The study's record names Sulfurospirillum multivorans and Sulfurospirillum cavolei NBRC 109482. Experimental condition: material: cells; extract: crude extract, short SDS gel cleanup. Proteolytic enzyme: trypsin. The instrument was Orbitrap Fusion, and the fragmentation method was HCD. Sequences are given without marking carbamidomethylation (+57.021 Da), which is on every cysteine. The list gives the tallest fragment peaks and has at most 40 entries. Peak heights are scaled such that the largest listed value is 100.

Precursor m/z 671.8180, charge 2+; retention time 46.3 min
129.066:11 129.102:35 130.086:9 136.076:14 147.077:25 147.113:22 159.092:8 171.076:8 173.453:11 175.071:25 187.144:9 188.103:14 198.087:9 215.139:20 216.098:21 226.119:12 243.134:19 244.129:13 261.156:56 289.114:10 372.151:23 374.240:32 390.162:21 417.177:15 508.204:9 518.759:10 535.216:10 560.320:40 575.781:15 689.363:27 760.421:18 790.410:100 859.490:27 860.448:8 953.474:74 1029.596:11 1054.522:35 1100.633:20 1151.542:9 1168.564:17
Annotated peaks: 147.113: y1 +K, 261.156: y2 +N, 374.240: y3 +L, 560.320: y4 +W, 689.363: y5 +E, 790.410: y6 +T, 953.474: y7 +Y, 1054.522: y8 +T, 1168.564: y9 +N, 175.071: b2 +SS, 289.114: b3 +N, 390.162: b4 +T, 129.102: y1-18, 130.086: y1-17, 244.129: y2-17, 518.759: y8-18^2, 1151.542: y9-17, 575.781: y9-18^2, 372.151: b4-18, 535.216: b5-18, 147.077: a2, 188.103: internal NT-28, 198.087: internal NT-18, 216.098: internal NT, 417.177: internal TEW, 136.076: imm Y, 159.092: imm W
Rank 1: SSNTYTEWLNK, probability 0.99
Precursor mass error: +1.0 ppm
Intensity explained: 79%
Bonds covered: 9 of 10
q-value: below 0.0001
Precursor neutral mass: 1341.621 Da